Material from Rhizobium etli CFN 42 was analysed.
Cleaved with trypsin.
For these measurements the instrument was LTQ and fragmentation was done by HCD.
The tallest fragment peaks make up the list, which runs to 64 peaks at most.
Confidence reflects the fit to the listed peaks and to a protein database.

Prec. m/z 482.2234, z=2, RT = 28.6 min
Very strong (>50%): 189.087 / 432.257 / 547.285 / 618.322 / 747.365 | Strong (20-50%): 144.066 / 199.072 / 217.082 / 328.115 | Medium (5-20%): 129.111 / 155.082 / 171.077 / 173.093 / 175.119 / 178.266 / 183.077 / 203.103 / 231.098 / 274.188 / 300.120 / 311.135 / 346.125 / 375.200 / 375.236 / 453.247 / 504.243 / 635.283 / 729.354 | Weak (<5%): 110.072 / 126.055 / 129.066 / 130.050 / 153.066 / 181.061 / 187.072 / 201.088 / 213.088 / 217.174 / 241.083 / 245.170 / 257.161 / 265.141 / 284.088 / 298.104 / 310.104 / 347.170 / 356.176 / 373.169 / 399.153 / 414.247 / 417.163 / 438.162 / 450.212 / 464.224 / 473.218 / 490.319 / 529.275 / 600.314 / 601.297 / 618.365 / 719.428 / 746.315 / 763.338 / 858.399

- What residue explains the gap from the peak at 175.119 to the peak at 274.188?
  It works out to 99.069, which fits valine (V) (residue mass 99.068).

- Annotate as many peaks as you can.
  175.119 → y1
274.188 → y2
375.236 → y3
432.257 → y4
547.285 → y5
618.322 → y6
747.365 → y7
217.082 → b2
346.125 → b3
417.163 → b4
257.161 → y2-NH3
414.247 → y4-H2O
529.275 → y5-H2O
265.141 → y5-H2O++
600.314 → y6-H2O
601.297 → y6-NH3
729.354 → y7-H2O
199.072 → b2-H2O
328.115 → b3-H2O
399.153 → b4-H2O
189.087 → a2
473.218 → parent-H2O++
187.072 → internal AD
203.103 → internal TE-CO
213.088 → internal TE-H2O
231.098 → internal TE

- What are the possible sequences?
  DTEADGTVR
Probability: 99%
Close rivals: -
Likely co-fragmented peptide: EAQMEAER, 2+, precursor 482.21. Ions: b2 201.088, y3 375.200, y4 504.243, y5 635.283, y6 763.338